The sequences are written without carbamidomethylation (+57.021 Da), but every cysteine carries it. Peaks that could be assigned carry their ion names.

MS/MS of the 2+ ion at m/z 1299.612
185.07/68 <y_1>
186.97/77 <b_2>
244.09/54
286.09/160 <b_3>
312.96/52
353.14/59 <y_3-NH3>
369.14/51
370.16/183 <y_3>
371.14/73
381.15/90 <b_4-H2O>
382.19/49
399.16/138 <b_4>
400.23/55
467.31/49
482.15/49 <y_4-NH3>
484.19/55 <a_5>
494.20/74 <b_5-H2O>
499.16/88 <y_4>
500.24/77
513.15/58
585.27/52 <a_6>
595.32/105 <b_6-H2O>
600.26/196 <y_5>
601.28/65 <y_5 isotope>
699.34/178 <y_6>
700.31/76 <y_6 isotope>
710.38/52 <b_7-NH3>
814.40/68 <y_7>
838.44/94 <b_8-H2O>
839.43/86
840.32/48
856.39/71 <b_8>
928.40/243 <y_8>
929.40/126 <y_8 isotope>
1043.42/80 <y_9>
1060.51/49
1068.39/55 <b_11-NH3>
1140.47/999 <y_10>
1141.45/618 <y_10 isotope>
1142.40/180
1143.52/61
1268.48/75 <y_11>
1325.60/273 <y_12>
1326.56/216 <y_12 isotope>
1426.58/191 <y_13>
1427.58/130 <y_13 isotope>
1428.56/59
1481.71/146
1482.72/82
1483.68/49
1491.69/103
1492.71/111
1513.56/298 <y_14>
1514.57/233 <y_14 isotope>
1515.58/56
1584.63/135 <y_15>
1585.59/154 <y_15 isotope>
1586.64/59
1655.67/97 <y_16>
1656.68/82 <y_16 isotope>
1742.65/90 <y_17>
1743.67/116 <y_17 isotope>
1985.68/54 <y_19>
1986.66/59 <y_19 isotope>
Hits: {"EGVILTNESAASTGQPDNDVTEGQR(+10)": 0.99}
Chemical formula: C98[13C]6H170N28[15N]4O45
Theoretical neutral mass: 2597.2081 Da
Share of listed intensity explained: 80%
Bonds covered: 20 of 24
Organism: Homo sapiens

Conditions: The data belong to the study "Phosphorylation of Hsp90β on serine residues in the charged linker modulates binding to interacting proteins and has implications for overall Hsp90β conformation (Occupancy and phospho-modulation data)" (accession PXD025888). The biological material was derived from Homo sapiens. Instrument = Orbitrap Fusion. Fragment tolerance: 0.5 m/z.